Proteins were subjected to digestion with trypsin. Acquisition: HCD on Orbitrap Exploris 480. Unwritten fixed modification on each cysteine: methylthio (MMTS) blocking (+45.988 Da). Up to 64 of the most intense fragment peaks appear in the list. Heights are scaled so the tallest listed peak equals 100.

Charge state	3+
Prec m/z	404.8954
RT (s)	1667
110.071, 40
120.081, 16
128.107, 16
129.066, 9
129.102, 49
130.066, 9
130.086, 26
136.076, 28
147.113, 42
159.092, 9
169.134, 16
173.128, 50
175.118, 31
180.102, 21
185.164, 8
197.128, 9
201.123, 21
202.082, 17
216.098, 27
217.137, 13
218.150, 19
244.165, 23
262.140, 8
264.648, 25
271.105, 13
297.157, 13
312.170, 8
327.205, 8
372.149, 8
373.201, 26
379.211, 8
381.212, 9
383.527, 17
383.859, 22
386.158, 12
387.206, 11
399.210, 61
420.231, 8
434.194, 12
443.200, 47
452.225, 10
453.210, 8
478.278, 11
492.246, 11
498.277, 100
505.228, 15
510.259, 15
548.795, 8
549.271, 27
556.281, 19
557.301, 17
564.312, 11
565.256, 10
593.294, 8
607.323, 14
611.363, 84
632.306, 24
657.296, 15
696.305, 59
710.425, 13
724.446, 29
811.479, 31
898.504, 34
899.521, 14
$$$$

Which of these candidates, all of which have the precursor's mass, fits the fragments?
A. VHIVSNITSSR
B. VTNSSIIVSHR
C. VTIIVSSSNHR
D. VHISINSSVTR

The answer is B, VTNSSIIVSHR. Looking at matched b and y ions, we get 2 for A, 9 for B, 3 for C and 2 for D.

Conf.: 0.99
Peak labels: 110.071 (immonium H); 173.128 (a2); 175.118 (y1); 201.123 (b2); 297.157 (b3-H2O); 399.210 (y3); 498.277 (y4); 548.795 (y10-NH3++); 557.301 (y10++); 611.363 (y5); 724.446 (y6); 811.479 (y7); 898.504 (y8)